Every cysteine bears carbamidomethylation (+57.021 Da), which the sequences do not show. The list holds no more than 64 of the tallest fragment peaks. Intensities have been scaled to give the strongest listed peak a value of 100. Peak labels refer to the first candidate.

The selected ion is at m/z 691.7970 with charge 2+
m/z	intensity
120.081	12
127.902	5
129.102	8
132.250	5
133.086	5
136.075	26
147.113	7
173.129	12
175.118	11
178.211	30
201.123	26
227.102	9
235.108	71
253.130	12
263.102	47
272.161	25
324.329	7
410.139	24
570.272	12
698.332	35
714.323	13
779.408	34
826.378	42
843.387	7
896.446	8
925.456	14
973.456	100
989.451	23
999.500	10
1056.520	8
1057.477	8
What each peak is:
175.118	y1 +R
570.272	y4 +TMY
698.332	y5 +Q
826.378	y6 +Q
973.456	y7 +F
263.102	b2 +DF
410.139	b3 +M[Oxidation]
235.108	a2
120.081	Imm-F
136.075	Imm-Y
Best match: DFM[Oxidation]FQQTMYR (secure)
PTMs: oxidation on M3; Share of listed intensity explained: 58%; Bond coverage: 6 of 9; Measured neutral mass: 1381.579 Da; Order taken from the database: D1-F2, T7-Y9

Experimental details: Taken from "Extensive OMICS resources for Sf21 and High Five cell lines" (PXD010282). The study covers Spodoptera frugiperda and Trichoplusia ni. Sample details: strain: High Five; material: cells; extract: tryptic peptides, high pH reversed-phase prefractionated; method: MaxQuant Andromeda peak list, HCD FTMS. For digestion, trypsin was used. These are deconvoluted peaks, so an ion of higher charge, the precursor included, can appear at its 1+ m/z.